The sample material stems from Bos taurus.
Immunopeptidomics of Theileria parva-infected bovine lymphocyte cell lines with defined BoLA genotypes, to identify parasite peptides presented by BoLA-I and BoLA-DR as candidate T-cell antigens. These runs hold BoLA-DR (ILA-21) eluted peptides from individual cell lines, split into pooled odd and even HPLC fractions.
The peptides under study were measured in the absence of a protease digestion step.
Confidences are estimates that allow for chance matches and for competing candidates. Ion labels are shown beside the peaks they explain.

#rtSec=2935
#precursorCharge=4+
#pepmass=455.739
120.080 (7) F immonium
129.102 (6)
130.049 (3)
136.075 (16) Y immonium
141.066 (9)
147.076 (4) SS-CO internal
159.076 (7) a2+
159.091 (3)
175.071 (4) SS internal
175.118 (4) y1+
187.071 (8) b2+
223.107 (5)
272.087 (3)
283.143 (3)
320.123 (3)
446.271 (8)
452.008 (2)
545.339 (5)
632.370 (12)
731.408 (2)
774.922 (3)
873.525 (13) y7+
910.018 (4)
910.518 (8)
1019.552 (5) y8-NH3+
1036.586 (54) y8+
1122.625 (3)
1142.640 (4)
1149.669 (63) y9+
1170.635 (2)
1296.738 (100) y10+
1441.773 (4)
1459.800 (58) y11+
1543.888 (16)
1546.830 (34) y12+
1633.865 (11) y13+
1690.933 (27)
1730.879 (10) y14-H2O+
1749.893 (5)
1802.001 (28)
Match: ADSSYFLYSKLRVDR
Est. probability: 99%
PTMs: none; Formula: C82H126N22O25; Explained intensity: 70%; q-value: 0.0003; From protein: Ig-like domain-containing protein (A0A3Q1M3L6); Location: 308-322; Precursor neutral mass: 1818.927 Da; Stretches of unproven order: A1-D2, S9-D14
Likely co-fragmented peptide: KFGERALKAWSVARLS (4+), giving y4+ 446.271, y5+ 545.339, y6+ 632.370, y15+ 1690.933